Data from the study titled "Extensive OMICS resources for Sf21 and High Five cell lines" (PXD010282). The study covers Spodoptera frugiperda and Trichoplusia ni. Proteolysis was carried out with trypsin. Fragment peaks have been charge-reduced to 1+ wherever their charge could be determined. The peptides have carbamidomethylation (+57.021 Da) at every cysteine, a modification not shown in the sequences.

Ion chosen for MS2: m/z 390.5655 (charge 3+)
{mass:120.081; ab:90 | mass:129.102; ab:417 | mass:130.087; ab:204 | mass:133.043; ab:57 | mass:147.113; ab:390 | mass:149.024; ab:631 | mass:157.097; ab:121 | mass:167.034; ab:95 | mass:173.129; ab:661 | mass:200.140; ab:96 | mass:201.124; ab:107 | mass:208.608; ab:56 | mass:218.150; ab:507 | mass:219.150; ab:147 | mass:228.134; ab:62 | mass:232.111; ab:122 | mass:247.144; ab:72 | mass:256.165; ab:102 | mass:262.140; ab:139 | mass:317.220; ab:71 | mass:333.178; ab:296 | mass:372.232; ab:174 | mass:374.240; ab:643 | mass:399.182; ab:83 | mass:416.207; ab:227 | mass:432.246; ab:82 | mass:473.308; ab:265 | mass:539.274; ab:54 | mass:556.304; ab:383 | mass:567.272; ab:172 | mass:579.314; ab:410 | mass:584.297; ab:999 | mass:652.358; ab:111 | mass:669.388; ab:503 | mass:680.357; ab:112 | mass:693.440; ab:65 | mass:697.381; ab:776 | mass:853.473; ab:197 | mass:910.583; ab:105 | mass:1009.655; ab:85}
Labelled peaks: y(1) 147.113 | y(2) 218.150 | y(3) 317.220 | y(4) 374.240 | y(5) 473.308 | y(9) 910.583 | y(10) 1009.655 | b(3) 416.207 | b(3)²⁺ 208.608 | b(5) 584.297 | b(6) 697.381 | b(8) 853.473 | y(1)-H2O 129.102 | y(1)-NH3 130.087 | y(2)-H2O 200.140 | y(2)-NH3 201.124 | b(3)-NH3 399.182 | b(5)-NH3 567.272 | b(6)-NH3 680.357 | a(1) 133.043 | a(2) 232.111 | a(5) 556.304 | a(6) 669.388 | internal VG 157.097 | internal GVA 228.134 | internal VGV 256.165
Candidate: CVRPALVGVAK
P(correct): 99%
PTMs: only the fixed ones
Elemental formula: C51H92N16O13S
Calculated mass: 1168.6750 Da
Share of listed intensity explained: 69%
Bond coverage: 9 of 10
Neutral mass: 1168.675 Da